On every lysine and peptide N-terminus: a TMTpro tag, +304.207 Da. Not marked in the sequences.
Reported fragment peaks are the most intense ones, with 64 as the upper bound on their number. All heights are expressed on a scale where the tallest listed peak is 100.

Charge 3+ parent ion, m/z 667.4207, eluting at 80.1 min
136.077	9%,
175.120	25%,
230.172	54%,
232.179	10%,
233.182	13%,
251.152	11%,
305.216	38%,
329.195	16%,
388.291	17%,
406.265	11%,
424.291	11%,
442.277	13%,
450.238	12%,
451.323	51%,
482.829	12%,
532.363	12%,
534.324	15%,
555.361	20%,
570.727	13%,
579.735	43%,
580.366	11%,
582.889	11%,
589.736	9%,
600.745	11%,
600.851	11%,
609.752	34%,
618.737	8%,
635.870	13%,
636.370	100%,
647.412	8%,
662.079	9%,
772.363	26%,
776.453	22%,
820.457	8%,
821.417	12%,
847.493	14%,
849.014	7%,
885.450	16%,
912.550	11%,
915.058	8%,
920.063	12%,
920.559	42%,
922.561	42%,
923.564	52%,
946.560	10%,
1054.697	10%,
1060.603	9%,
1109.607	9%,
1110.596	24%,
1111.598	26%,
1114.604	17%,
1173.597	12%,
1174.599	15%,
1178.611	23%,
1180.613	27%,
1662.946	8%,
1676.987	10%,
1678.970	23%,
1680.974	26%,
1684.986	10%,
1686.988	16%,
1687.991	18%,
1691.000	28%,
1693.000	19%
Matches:
1. TQLEAVNGKK (fairly confident)
Formula: C70[13C]21H157N17[15N]6O25; Error: +7.7 ppm; Explained intensity: 15%; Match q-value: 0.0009; Observed mass: 1999.240 Da; Stretches of unproven order: G8-K9
Fragment annotation: 305.216 intact tag, 406.265 b1, 451.323 y1, 534.324 b2, 647.412 b3, 776.453 b4, 847.493 b5, 946.560 b6, 1054.697 y4, 1060.603 b7

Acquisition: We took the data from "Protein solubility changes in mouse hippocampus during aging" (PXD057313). Source organism: Mus musculus. Experimental condition: run type: fraction series; material: hippocampus; fraction: 8. The digest was prepared with trypsin. MS instrument: Orbitrap Exploris 480 | fragmentation: HCD.